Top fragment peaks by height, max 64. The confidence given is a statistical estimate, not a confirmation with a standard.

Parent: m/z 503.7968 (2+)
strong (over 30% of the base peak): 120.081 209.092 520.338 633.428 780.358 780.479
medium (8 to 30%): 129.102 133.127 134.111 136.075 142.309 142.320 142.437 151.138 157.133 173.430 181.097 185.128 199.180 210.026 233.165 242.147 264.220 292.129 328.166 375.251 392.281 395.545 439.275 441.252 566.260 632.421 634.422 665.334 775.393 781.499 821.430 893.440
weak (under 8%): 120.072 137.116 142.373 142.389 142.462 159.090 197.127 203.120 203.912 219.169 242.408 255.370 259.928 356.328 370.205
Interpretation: EPFLQQLK[+4.0251]
Probability correct: 99%
Other candidates: -
Mods: a SILAC label on K8
Elemental formula: C47H71[2H]4N11O13
Share of listed intensity explained: 39%
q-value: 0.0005
Taxon: Homo sapiens
Interpreted peaks:
m/z 151.138: y1
m/z 264.220: y2
m/z 392.281: y3
m/z 520.338: y4
m/z 633.428: y5
m/z 780.479: y6
m/z 439.275: y7 2+
m/z 133.127: y1-H2O
m/z 134.111: y1-NH3
m/z 375.251: y3-NH3
m/z 209.092: b2-H2O
m/z 370.205: int. LQQ
m/z 120.081: Imm-F

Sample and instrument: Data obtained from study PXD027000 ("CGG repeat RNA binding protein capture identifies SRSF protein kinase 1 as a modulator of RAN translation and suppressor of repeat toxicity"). The sample under study is from Homo sapiens. Triplex SILAC HEK293T, PP7-tagged RNA baits captured with PCP-3xFLAG on M2 FLAG beads; on-bead DTT reduction and trypsin digestion; 50 cm PepMap C18 nano-LC, 180 min gradient; Orbitrap Fusion. Protease for the digest: trypsin. Fragmentation by HCD; spectra measured on Orbitrap Fusion.